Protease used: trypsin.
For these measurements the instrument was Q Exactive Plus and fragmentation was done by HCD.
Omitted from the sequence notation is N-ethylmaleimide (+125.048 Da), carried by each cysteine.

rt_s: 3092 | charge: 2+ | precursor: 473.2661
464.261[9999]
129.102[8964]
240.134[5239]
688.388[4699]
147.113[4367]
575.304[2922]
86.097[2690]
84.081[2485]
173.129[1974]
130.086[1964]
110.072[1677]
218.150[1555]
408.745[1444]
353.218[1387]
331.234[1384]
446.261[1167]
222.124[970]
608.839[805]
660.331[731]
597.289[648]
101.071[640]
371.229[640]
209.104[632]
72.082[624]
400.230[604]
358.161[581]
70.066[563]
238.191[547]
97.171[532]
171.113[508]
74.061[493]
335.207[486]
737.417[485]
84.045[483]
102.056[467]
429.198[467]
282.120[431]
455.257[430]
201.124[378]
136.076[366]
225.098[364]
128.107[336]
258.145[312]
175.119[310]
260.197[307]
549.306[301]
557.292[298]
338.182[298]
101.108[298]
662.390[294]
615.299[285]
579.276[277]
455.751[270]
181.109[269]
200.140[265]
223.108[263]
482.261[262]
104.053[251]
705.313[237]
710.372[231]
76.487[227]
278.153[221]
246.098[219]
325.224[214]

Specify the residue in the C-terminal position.
That is lysine (K).

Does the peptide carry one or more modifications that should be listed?
No, there is none to report.

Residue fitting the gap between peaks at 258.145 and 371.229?
Observed difference: 113.084. Matching residue: leucine or isoleucine (L/I). Residue mass: 113.084.

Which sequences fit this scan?
EKIEDLAK 0.99

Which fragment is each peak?
84.05 immonium E-H2O
84.08 immonium K-NH3
86.10 immonium L/I
101.11 immonium K
102.06 a1
129.10 y1-H2O
130.09 y1-NH3
147.11 y1
200.14 y2-H2O
201.12 y2-NH3
218.15 y2
240.13 b2-H2O
258.15 b2
331.23 y3
353.22 b3-H2O
358.16 int(IED)
371.23 b3
400.23 y7-NH3^2
408.75 y7^2
429.20 int(EDLA)
446.26 y4
464.26 precursor-H2O^2
482.26 b4-H2O
557.29 y5-H2O
575.30 y5
597.29 b5-H2O
615.30 b5
688.39 y6
710.37 b6-H2O